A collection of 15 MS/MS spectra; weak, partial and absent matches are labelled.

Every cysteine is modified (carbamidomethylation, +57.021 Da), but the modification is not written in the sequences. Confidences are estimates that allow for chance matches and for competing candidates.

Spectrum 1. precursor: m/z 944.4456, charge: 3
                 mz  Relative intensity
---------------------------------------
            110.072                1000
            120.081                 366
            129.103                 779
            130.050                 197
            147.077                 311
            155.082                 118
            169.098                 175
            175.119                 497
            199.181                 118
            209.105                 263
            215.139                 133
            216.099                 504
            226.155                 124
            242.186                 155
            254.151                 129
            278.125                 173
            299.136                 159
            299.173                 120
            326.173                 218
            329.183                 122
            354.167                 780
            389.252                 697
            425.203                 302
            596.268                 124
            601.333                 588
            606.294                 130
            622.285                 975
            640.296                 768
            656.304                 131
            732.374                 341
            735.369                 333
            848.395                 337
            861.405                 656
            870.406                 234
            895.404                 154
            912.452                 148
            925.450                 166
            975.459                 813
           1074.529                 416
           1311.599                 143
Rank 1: (pyro)-QELANTLLKPS(ph)TSSSHVNEMPDLTR - long shot or (pyro)-QELANTLLKPSTS(ph)SSHVNEMPDLTR - long shot or (pyro)-QELANTLLKPSTSS(ph)SHVNEMPDLTR - long shot or (pyro)-QELANTLLKPSTSSS(ph)HVNEMPDLTR - long shot
Ion assignments under the best match:
m/z 110.072: immonium H
m/z 622.285: b(6)-H2O
m/z 975.459: y(8)
m/z 354.167: b(3)
m/z 640.296: b(6)
m/z 389.252: y(3)
m/z 601.333: y(5)
m/z 216.099: internal NT
m/z 175.119: y(1)
m/z 1074.529: y(9)
m/z 732.374: y(6)
m/z 735.369: b(7)-H2O
m/z 425.203: b(4)
m/z 870.406: b(16)-H2O++
m/z 326.173: a(3)
m/z 242.186: internal LK
m/z 215.139: internal TL
m/z 606.294: y(10)++
m/z 226.155: internal KP
m/z 329.183: internal NTL
m/z 299.173: internal LAN

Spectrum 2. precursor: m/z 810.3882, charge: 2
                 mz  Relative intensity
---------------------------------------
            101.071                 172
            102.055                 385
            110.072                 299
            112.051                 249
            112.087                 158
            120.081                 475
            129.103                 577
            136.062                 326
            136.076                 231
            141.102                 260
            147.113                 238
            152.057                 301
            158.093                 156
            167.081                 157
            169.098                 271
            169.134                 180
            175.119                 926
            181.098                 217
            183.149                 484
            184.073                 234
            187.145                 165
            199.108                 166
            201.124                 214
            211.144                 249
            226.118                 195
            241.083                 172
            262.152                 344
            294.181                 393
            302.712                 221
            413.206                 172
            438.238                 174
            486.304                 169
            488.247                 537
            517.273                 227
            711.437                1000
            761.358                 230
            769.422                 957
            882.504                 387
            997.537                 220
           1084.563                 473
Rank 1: SGT(ph)PLSDLPALPESR - very likely or S(ph)GTPLSDLPALPESR - long shot
Ion assignments under the best match:
m/z 769.422: y(7)
m/z 175.119: y(1)
m/z 488.247: y(4)
m/z 1084.563: y(10)
m/z 882.504: y(8)
m/z 102.055: immonium E
m/z 262.152: y(2)
m/z 997.537: y(9)
m/z 438.238: b(5)-H3PO4
m/z 413.206: internal PLSD
m/z 112.087: immonium R-NH3
m/z 158.093: y(1)-NH3

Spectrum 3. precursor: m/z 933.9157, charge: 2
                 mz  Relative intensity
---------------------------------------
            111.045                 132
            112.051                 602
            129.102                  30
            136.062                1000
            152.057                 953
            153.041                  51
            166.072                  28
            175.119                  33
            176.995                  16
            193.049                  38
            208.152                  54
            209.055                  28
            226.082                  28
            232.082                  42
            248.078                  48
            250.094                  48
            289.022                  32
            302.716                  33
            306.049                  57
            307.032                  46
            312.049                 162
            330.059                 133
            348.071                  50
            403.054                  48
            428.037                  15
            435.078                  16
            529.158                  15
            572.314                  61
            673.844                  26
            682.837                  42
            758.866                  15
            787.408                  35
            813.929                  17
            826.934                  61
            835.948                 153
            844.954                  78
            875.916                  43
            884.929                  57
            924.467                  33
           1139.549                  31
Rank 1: FSST(ph)PQSQHSQPASAAR - toss-up or FSS(ph)TPQSQHSQPASAAR - long shot or FS(ph)STPQSQHSQPASAAR - long shot
Ion assignments under the best match:
m/z 572.314: y(6)
m/z 884.929: precursor-H3PO4++
m/z 682.837: y(13)++
m/z 787.408: y(8)
m/z 175.119: y(1)
m/z 924.467: y(9)
m/z 1139.549: y(11)

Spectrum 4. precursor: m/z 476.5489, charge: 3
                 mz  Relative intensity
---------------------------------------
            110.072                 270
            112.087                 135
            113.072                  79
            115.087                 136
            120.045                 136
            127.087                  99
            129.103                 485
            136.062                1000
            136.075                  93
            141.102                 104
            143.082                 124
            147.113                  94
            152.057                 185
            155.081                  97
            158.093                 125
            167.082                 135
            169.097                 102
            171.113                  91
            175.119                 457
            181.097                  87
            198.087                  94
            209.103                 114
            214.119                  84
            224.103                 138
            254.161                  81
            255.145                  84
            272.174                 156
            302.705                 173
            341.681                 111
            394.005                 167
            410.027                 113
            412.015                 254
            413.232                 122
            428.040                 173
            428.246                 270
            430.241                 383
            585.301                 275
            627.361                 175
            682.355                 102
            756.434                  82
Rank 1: HAS(ph)PTATPPESPR - toss-up or HASPTAT(ph)PPESPR - long shot or HASPT(ph)ATPPESPR - long shot
Ion assignments under the best match:
m/z 175.119: y(1)
m/z 585.301: y(5)
m/z 110.072: immonium H
m/z 272.174: y(2)
m/z 112.087: immonium R-NH3
m/z 158.093: y(1)-NH3
m/z 209.103: b(2)
m/z 341.681: y(6)++
m/z 682.355: y(6)
m/z 255.145: y(2)-NH3
m/z 254.161: y(2)-H2O

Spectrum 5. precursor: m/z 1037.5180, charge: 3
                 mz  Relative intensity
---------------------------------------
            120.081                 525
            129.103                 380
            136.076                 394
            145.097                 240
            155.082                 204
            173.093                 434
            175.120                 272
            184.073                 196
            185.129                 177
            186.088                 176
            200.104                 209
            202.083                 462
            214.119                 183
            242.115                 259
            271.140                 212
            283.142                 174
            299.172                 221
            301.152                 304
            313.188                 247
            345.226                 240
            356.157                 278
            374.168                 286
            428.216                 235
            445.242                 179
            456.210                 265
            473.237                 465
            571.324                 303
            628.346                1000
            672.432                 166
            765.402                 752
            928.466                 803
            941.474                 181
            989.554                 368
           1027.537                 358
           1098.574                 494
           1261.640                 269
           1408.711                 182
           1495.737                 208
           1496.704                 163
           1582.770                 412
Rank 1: ATSNVCTAQALLANISSFYAVYHGPEGLR - near certain
Ion assignments:
m/z 628.346: y(6)
m/z 928.466: y(8)
m/z 765.402: y(7)
m/z 120.081: immonium F
m/z 1098.574: y(10)
m/z 473.237: b(5)
m/z 202.083: internal SN
m/z 173.093: b(2)
m/z 1582.770: y(14)
m/z 136.076: immonium Y
m/z 1027.537: y(9)
m/z 301.152: internal SNV
m/z 571.324: y(5)
m/z 374.168: b(4)
m/z 356.157: b(4)-H2O
m/z 175.120: y(1)
m/z 1261.640: y(11)
m/z 456.210: b(5)-NH3
m/z 242.115: b(3)-H2O
m/z 313.188: internal QAL
m/z 345.226: y(3)
m/z 145.097: a(2)
m/z 299.172: internal LAN
m/z 271.140: internal AQA
m/z 200.104: internal AQ
m/z 1495.737: y(13)
m/z 155.082: b(2)-H2O
m/z 184.073: internal SN-H2O
m/z 214.119: internal NV
m/z 1408.711: y(12)
m/z 445.242: a(5)
m/z 185.129: internal AL
m/z 186.088: internal AN
m/z 283.142: internal SNV-H2O

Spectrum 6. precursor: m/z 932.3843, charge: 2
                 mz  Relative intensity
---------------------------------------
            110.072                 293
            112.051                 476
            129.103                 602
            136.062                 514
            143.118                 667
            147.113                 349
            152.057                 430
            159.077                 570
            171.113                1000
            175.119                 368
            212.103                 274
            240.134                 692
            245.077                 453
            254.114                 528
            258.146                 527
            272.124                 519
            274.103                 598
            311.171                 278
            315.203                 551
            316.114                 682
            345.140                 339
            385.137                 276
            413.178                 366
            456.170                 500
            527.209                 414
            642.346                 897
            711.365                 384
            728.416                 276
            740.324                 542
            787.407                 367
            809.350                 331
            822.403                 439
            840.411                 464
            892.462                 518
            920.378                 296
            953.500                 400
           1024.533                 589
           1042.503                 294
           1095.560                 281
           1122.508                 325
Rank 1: VASADEAALES(ph)PTES(ph)VK - very likely
Ion assignments:
m/z 171.113: b(2)
m/z 642.346: y(6)-H3PO4
m/z 240.134: b(3)-H2O
m/z 316.114: internal ADE
m/z 143.118: a(2)
m/z 129.103: y(1)-H2O
m/z 274.103: internal SAD
m/z 315.203: y(3)-H3PO4
m/z 740.324: y(6)
m/z 254.114: internal EAA-H2O
m/z 258.146: b(3)
m/z 272.124: internal EAA
m/z 413.178: y(3)
m/z 147.113: y(1)
m/z 345.140: internal ASAD
m/z 809.350: y(7)-H3PO4
m/z 1122.508: y(10)-H3PO4
m/z 311.171: b(4)-H2O

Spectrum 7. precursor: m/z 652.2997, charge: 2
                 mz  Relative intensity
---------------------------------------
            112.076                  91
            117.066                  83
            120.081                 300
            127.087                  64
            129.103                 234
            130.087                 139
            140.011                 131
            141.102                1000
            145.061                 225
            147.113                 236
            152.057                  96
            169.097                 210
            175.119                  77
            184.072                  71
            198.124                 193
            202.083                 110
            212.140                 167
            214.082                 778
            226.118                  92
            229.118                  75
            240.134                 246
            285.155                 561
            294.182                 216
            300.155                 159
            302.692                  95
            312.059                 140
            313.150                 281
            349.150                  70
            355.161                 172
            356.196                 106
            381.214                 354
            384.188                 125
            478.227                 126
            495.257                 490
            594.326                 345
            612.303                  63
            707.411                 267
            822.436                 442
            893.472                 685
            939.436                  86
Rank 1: SGS(ph)VADLVNSFK - very likely
Ion assignments:
m/z 214.082: b(3)-H3PO4
m/z 893.472: y(8)
m/z 495.257: y(4)
m/z 822.436: y(7)
m/z 381.214: y(3)
m/z 594.326: y(5)
m/z 120.081: immonium F
m/z 313.150: b(4)-H3PO4
m/z 707.411: y(6)
m/z 147.113: y(1)
m/z 129.103: y(1)-H2O
m/z 145.061: b(2)
m/z 294.182: y(2)
m/z 300.155: internal ADL
m/z 312.059: b(3)
m/z 130.087: y(1)-NH3
m/z 478.227: y(4)-NH3
m/z 384.188: b(5)-H3PO4
m/z 202.083: internal NS
m/z 117.066: a(2)
m/z 229.118: internal DL
m/z 184.072: internal NS-H2O
m/z 349.150: internal NSF
m/z 612.303: b(7)-H3PO4

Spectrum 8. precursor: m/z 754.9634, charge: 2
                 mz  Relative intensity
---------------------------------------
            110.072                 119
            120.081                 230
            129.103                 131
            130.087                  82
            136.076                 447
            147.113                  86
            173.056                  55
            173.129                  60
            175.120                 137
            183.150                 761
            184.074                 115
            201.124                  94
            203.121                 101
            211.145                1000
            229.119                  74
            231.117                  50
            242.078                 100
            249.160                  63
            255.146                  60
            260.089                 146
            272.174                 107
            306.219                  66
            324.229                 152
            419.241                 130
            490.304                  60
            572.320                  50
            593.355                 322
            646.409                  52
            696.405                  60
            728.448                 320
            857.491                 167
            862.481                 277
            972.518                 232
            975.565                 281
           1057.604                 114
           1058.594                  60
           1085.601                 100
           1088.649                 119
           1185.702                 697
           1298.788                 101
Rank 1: LPLPLISERPFVK - near certain
Ion assignments:
m/z 211.145: b(2)
m/z 183.150: a(2)
m/z 1185.702: y(10)
m/z 593.355: y(10)++
m/z 975.565: y(8)
m/z 862.481: y(7)
m/z 120.081: immonium F
m/z 324.229: b(3)
m/z 129.103: y(1)-H2O
m/z 1088.649: y(9)
m/z 1298.788: y(11)
m/z 201.124: internal IS
m/z 147.113: y(1)
m/z 130.087: y(1)-NH3
m/z 306.219: b(3)-H2O
m/z 490.304: y(4)
m/z 696.405: internal PLISER
m/z 173.129: internal IS-CO
m/z 646.409: y(5)

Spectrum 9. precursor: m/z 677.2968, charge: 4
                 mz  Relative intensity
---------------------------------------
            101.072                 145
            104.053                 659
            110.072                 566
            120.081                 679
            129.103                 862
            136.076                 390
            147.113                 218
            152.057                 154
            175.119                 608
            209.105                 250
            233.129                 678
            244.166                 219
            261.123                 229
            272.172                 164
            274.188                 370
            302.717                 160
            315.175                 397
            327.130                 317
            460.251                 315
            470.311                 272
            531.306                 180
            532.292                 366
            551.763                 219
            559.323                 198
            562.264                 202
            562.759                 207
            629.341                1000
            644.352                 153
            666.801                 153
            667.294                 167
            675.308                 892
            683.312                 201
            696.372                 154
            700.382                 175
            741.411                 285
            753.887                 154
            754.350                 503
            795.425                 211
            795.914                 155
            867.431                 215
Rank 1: FSSASHNQHPMVS(ph)PSNM(ox)AAPPYPR - long shot or FS(ph)SASHNQHPMVSPSNM(ox)AAPPYPR - long shot or FSS(ph)ASHNQHPMVSPSNM(ox)AAPPYPR - long shot or FSSAS(ph)HNQHPMVSPSNM(ox)AAPPYPR - long shot
Ion assignments under the best match:
m/z 629.341: y(5)
m/z 120.081: immonium F
m/z 104.053: immonium M
m/z 175.119: y(1)
m/z 110.072: immonium H
m/z 315.175: y(5)++
m/z 136.076: immonium Y
m/z 532.292: y(4)
m/z 700.382: y(6)
m/z 272.172: y(2)
m/z 101.072: immonium Q

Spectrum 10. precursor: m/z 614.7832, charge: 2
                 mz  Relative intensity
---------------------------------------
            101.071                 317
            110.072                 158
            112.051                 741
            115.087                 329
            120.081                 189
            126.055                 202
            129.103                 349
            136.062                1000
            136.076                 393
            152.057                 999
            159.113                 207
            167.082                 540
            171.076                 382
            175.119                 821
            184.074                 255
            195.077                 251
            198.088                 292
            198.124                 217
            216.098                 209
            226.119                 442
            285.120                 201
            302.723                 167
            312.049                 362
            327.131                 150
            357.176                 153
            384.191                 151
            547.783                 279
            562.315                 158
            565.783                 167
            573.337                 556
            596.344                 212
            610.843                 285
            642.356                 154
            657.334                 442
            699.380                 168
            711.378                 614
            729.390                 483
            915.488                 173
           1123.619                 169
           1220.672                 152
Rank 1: QSSVSS(ph)PTSIR - very likely
Ion assignments:
m/z 175.119: y(1)
m/z 573.337: y(5)
m/z 729.390: y(7)-H3PO4
m/z 101.071: a(1)
m/z 198.088: b(2)-H2O
m/z 216.098: b(2)
m/z 285.120: b(3)-H2O
m/z 915.488: y(9)-H3PO4
m/z 565.783: precursor-H3PO4++
m/z 642.356: y(6)-H3PO4
m/z 384.191: b(4)-H2O

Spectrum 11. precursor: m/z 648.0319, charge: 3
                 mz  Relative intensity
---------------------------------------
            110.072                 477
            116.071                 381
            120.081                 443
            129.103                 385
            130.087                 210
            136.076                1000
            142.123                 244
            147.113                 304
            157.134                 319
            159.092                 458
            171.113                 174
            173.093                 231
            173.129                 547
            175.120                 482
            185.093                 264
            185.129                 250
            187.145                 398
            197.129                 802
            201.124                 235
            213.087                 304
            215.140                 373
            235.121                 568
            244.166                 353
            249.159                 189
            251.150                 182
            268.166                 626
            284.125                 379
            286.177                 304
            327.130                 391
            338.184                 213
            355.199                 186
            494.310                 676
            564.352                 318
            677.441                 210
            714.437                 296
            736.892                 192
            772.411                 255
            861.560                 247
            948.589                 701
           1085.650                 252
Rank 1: ITALAGGGESHSALILLYR - near certain
Ion assignments:
m/z 136.076: immonium Y
m/z 197.129: b(2)-H2O
m/z 948.589: y(8)
m/z 268.166: b(3)-H2O
m/z 175.120: y(1)
m/z 110.072: immonium H
m/z 187.145: a(2)
m/z 215.140: b(2)
m/z 157.134: internal AL-CO
m/z 564.352: y(4)
m/z 286.177: b(3)
m/z 772.411: y(15)++
m/z 1085.650: y(9)
m/z 185.129: internal AL
m/z 861.560: y(7)
m/z 173.093: internal TA
m/z 338.184: y(2)
m/z 677.441: y(5)
m/z 736.892: y(14)++

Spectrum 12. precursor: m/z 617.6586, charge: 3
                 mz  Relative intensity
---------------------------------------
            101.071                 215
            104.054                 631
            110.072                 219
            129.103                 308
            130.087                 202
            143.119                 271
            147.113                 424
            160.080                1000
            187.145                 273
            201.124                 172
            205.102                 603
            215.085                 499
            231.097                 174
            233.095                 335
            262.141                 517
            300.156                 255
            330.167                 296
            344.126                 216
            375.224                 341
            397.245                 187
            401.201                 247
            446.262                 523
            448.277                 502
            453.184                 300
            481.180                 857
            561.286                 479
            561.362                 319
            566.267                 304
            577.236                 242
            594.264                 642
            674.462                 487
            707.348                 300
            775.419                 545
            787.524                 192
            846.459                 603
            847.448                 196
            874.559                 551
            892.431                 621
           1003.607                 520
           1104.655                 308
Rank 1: NDNHIIQGIATLDALDK - near certain
Ion assignments:
m/z 481.180: b(4)
m/z 594.264: b(5)
m/z 892.431: b(8)
m/z 846.459: y(8)
m/z 775.419: y(7)
m/z 446.262: y(4)
m/z 262.141: y(2)
m/z 561.286: y(5)
m/z 147.113: y(1)
m/z 375.224: y(3)
m/z 129.103: y(1)-H2O
m/z 566.267: a(5)
m/z 707.348: b(6)
m/z 453.184: a(4)
m/z 330.167: internal TLD
m/z 300.156: internal LDA
m/z 401.201: internal ATLD
m/z 577.236: b(5)-NH3
m/z 110.072: immonium H
m/z 101.071: immonium Q
m/z 130.087: y(1)-NH3

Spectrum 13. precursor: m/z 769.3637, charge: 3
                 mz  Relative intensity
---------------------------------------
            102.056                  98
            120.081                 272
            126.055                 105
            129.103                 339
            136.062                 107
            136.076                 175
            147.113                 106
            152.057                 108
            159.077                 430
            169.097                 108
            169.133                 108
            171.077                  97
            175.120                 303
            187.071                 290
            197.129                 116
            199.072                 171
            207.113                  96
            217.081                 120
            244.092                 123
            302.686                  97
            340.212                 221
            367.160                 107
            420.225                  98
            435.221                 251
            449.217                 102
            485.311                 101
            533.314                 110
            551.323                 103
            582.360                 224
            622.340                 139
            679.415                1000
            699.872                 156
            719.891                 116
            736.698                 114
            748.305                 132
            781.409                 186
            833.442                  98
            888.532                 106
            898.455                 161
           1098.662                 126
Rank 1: DAGSGS(ph)LPRT(ph)PTDLVPPGPALK - long shot or DAGSGSLPRT(ph)PT(ph)DLVPPGPALK - long shot or DAGS(ph)GSLPRT(ph)PTDLVPPGPALK - long shot or DAGSGS(ph)LPRTPT(ph)DLVPPGPALK - long shot
Ion assignments under the best match:
m/z 679.415: y(7)
m/z 159.077: a(2)
m/z 129.103: y(1)-H2O
m/z 187.071: b(2)
m/z 582.360: y(6)
m/z 340.212: y(7)++
m/z 748.305: internal PRT(ph)PTD
m/z 244.092: b(3)
m/z 736.698: precursor-H3PO4+++
m/z 147.113: y(1)
m/z 485.311: y(5)
m/z 420.225: internal PPGPA

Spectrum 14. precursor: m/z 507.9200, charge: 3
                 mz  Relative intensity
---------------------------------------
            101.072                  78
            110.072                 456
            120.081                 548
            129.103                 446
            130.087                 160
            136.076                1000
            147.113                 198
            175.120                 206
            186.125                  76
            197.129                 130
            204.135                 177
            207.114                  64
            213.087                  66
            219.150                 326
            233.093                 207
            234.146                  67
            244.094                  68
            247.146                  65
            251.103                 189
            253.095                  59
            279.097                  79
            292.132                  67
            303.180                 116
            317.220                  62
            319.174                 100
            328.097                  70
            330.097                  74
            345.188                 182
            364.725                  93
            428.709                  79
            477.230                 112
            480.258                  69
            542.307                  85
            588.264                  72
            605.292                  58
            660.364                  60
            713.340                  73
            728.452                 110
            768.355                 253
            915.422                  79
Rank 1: YDPEHQHVQALGK - very likely
Ion assignments:
m/z 136.076: immonium Y
m/z 110.072: immonium H
m/z 129.103: y(1)-H2O
m/z 147.113: y(1)
m/z 251.103: a(2)
m/z 204.135: y(2)
m/z 130.087: y(1)-NH3
m/z 279.097: b(2)
m/z 101.072: immonium Q
m/z 186.125: y(2)-H2O
m/z 317.220: y(3)

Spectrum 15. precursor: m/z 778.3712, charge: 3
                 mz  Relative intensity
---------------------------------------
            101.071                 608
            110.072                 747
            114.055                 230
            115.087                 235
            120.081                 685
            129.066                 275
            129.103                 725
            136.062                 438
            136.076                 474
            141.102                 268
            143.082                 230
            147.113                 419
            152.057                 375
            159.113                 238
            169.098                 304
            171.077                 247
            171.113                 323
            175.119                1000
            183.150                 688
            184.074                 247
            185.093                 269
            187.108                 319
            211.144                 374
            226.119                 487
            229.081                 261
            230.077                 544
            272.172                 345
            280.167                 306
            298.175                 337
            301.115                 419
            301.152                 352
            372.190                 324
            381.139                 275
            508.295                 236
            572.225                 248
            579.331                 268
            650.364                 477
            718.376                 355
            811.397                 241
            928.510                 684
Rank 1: M(ox)S(ph)FHAPPAVGSVQPLSAEGQVK - toss-up or M(ox)SFHAPPAVGS(ph)VQPLSAEGQVK - long shot
Ion assignments under the best match:
m/z 110.072: immonium H
m/z 129.103: y(1)-H2O
m/z 120.081: immonium F
m/z 928.510: y(9)
m/z 101.071: immonium Q
m/z 147.113: y(1)
m/z 718.376: y(7)
m/z 572.225: b(5)-H3PO4

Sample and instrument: Sample origin: Neurospora crassa. The protein sample was treated with trypsin for digestion. Mass spectrometer used: Q Exactive.